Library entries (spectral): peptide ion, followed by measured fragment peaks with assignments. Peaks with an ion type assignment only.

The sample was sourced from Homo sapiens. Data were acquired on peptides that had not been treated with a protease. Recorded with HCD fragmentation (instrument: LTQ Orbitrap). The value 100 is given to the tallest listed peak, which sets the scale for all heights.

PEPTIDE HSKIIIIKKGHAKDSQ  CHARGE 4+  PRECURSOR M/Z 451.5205
	110.071 , 73 <immonium H>
	130.049 , 38 <y1-NH3>
	147.076 , 41 <y1>
	199.180 , 58 <internal II-CO>
	216.133 , 20 <internal SK>
	224.636 , 27 <b4-H2O++>
	225.097 , 54 <b2>
	227.174 , 25 <internal II>
	233.641 , 16 <b4++>
	234.108 , 21 <y2>
	242.185 , 17 <internal KI>
	257.196 , 12 <internal KK>
	290.183 , 41 <b5++>
	335.181 , 20 <b3-H2O>
	346.725 , 19 <b6++>
	353.192 , 40 <b3>
	408.905 , 11 <y11+++>
	435.724 , 23 <y8++>
	438.281 , 14 <a4>
	447.016 , 17 <p-H2O++++>
	447.264 , 30 <p-NH3++++>
	447.514 , 26 <p-NH3++++ iso1>
	448.265 , 51 <b4-H2O>
	466.276 , 53 <b4>
	477.229 , 17 <y4>
	490.766 , 10 <y9-H2O++>
	491.262 , 15 <y9-NH3++>
	499.771 , 67 <y9++>
	523.989 , 12 <b14+++>
	547.802 , 23 <y10-NH3++>
	548.264 , 29 <y5>
	551.366 , 10 <a5>
	553.001 , 16 <b15+++>
	553.334 , 21 <b15+++ iso1>
	556.312 , 100 <y10++>
	561.347 , 11 <b5-H2O>
	579.360 , 58 <b5>
	604.345 , 18 <y11-NH3++>
	612.855 , 89 <y11++>
	669.397 , 27 <y12++>
	685.326 , 13 <y6>
	692.444 , 27 <b6>
	725.940 , 11 <y13++>
	742.345 , 38 <y7>
	870.440 , 36 <y8>
	998.535 , 15 <y9>
Match confidence: very strong

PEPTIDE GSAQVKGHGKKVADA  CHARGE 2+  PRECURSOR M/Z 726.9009
	344.154 , 32 <b4>
	443.223 , 26 <b5>
	503.279 , 26 <y5>
	530.802 , 24 <b11-H2O++>
	539.812 , 41 <b11++>
	580.335 , 39 <b12-H2O++>
	589.341 , 100 <b12++>
	624.860 , 100 <b13++>
	673.372 , 34 <b14-H2O++>
	688.396 , 24 <y7>
	717.892 , 73 <p-H2O++>
	765.398 , 20 <b8>
	882.476 , 53 <y9>
	950.514 , 23 <b10>
	1010.569 , 54 <y10>
	1109.641 , 25 <y11>
Match confidence: very strong

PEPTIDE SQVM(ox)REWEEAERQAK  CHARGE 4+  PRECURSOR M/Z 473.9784
	129.102 , 61 <y1-H2O>
	130.086 , 18 <y1-NH3>
	147.112 , 24 <y1>
	159.091 , 18 <immonium W>
	216.097 , 63 <b2>
	351.697 , 20 <y6++>
	416.218 , 25 <y7++>
	458.213 , 10 <b7-H2O++>
	477.902 , 13 <y11+++>
	480.738 , 17 <y8++>
	526.914 , 37 <y12+++>
	559.937 , 100 <y13+++>
	573.778 , 9 <y9++>
	631.350 , 16 <y5>
	702.388 , 28 <y6>
	757.870 , 10 <y12-CH4SO++>
	758.366 , 11 <y12-CH4SO++ iso1>
	789.867 , 15 <y12++>
	831.431 , 25 <y7>
	960.471 , 8 <y8>
Match confidence: very strong